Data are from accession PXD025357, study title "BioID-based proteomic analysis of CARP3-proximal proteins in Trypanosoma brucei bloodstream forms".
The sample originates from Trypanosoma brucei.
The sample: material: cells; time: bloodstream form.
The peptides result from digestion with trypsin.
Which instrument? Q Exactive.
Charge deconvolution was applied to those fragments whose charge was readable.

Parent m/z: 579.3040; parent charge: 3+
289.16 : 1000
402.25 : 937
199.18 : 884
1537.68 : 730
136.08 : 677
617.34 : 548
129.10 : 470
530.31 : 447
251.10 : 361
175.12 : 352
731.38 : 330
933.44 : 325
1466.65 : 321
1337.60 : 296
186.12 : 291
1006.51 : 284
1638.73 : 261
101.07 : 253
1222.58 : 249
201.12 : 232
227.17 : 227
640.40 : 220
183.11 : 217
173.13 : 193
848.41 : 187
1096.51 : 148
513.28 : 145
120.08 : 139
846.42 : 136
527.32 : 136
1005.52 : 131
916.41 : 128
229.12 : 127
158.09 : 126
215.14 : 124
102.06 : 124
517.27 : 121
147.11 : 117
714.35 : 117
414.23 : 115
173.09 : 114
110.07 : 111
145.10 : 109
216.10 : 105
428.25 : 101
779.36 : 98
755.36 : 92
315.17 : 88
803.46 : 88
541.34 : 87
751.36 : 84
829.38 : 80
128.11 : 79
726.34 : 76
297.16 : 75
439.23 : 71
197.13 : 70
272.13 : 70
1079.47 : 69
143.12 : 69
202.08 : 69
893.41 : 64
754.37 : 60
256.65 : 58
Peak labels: imm Q 101.07; imm E 102.06; imm Y 136.08; y1-NH3 158.09; y1 175.12; internal-GK 186.12; a2 199.18; internal-EV-CO 201.12; internal-NS 202.08; internal-SQ 216.10; b2 227.17; internal-EV 229.12; internal-YS 251.10; y3-NH3 272.13; y3 289.16; internal-GKE-H2O 297.16; internal-GKE 315.17; y4 402.25; internal-GKEV 414.23; y5-NH3 513.28; y5 530.31; b5 541.34; y6 617.34; b6 640.40; y7-NH3 714.35; y7 731.38; y14(2+) 755.36; b7 803.46; y8-NH3 829.38; y8 846.42; y9-NH3 916.41; y9 933.44; b9 1005.52; y10-NH3 1079.47; y10 1096.51
Best match: LLGKEVYSDNSQLGGR, confident
Modified residues: none; Error: +0.1 ppm; Bonds covered: 11 of 15; From protein: Acetyl-CoA carboxylase, putative (Tb08.10K10.720, Q57YR7); Location: 1710-1725